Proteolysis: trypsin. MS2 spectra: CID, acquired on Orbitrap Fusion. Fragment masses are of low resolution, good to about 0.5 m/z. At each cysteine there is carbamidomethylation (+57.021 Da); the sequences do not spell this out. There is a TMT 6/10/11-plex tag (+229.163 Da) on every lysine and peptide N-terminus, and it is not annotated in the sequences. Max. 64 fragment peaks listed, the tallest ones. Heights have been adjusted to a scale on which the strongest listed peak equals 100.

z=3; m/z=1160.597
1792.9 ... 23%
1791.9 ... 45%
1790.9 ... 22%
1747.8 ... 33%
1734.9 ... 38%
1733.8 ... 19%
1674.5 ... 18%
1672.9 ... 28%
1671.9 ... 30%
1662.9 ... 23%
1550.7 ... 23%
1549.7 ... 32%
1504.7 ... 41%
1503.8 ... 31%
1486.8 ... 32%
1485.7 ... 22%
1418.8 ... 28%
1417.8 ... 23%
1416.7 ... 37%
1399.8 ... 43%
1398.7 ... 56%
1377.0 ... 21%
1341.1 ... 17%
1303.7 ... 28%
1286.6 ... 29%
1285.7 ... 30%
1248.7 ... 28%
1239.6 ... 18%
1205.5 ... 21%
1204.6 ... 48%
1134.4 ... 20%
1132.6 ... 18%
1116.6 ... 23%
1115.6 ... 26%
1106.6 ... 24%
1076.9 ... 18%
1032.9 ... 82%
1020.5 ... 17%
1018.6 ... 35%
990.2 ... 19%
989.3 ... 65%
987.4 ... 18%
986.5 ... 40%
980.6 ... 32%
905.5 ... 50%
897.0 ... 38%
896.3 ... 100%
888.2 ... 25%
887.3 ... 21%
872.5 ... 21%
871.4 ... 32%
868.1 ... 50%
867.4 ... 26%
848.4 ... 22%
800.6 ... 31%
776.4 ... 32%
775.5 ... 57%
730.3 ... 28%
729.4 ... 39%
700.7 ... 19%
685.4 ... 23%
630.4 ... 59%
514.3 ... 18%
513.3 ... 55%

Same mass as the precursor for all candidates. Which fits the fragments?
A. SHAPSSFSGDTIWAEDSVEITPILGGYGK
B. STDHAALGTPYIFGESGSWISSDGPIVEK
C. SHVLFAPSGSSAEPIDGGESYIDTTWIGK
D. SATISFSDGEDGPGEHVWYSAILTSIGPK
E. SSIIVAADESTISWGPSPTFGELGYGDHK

Option E, SSIIVAADESTISWGPSPTFGELGYGDHK.

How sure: 99%
Explained peaks:
- 513.3: y2
- 514.3: y2 isotope
- 630.4: b4
- 685.4: y4
- 729.4: b5
- 775.5: y12 2+
- 800.6: b6
- 848.4: y5
- 867.4: y14 2+
- 871.4: b7
- 872.5: b7 isotope
- 896.3: y15 2+
- 905.5: y6
- 986.5: b8
- 987.4: b8 isotope
- 989.3: y16 2+
- 1018.6: y7
- 1032.9: y17 2+
- 1115.6: b9
- 1116.6: b9 isotope
- 1204.6: y9
- 1205.5: y9 isotope
- 1285.7: b11-H2O
- 1286.6: b11-H2O isotope
- 1303.7: b11
- 1341.1: y23 2+
- 1398.7: b25 2+ or b12-H2O
- 1416.7: b12
- 1417.8: b12 isotope
- 1485.7: b13-H2O
- 1503.8: b13
- 1549.7: y12
- 1550.7: y12 isotope
- 1733.8: y14
- 1790.9: y15